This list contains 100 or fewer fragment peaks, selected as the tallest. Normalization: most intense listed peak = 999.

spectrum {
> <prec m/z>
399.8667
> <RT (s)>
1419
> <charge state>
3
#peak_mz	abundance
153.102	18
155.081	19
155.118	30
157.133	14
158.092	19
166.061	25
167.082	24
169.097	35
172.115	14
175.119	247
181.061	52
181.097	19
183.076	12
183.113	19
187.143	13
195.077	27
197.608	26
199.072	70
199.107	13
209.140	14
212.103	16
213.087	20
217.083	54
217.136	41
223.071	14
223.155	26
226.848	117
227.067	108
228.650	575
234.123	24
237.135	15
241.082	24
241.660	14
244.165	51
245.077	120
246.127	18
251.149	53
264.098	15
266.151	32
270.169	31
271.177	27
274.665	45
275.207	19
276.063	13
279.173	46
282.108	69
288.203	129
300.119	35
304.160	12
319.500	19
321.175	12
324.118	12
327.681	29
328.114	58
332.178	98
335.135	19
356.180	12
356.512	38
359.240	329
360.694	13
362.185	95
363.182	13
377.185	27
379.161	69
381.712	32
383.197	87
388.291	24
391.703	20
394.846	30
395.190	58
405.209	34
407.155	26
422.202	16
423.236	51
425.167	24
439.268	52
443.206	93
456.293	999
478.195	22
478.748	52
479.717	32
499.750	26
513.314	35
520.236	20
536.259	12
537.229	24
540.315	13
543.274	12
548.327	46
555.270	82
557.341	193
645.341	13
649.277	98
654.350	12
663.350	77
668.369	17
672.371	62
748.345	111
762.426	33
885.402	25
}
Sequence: AQIHVEDTER
Conf.: 90%
PTMs: none; Chemical formula: C49H80N16O19; Calculated mass: 1196.5786 Da; Mass error: -0.2 ppm; Explained intensity: 13%; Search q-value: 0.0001; Protein's organism: Escherichia coli; Order taken from the database: A1-Q2
Fragment annotation: y1 = 175.119, y6 = 748.345, y5 = 649.277, y7++ = 443.206, y9-NH3++ = 555.270, y3 = 405.209, y8++ = 499.750, y7 = 885.402, y4 = 520.236, y1-NH3 = 158.092, y2 = 304.160, b2-NH3 = 183.076

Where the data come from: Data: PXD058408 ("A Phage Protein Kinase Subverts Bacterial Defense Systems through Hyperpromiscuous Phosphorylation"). The sample comes from Escherichia coli. Sample conditions: material: cells. Proteins were proteolysed with trypsin. Ion dissociation was performed by HCD.